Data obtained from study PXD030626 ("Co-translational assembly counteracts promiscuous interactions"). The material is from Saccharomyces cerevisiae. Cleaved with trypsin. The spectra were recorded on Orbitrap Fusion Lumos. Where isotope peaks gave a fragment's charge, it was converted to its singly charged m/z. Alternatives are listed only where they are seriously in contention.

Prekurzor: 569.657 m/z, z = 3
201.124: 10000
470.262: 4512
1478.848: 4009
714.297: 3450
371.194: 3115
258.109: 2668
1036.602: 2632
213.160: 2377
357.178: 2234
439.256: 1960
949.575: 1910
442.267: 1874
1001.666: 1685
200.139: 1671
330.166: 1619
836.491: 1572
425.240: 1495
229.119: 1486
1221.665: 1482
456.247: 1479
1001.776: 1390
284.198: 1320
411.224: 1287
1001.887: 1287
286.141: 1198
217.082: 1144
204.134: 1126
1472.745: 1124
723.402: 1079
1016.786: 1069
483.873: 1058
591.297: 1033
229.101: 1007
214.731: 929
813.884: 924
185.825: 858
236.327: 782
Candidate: DITDLLSIIDKYIGK (confident)
Modifications: none | Theoretical neutral mass: 1705.9502 Da | Share of listed intensity explained: 35% | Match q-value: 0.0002 | Precursor neutral mass: 1705.949 Da | Order not fixed by the main ion series: D1-I2, D4-L6, D10-I13, G14-K15
Annotated peaks: y2+ at 204.13; y6+ at 723.40; y7+ at 836.49; y8+ at 949.58; y9+ at 1036.60; y13+ at 1478.85; b2+ at 229.12; b3+ at 330.17; a2+ at 201.12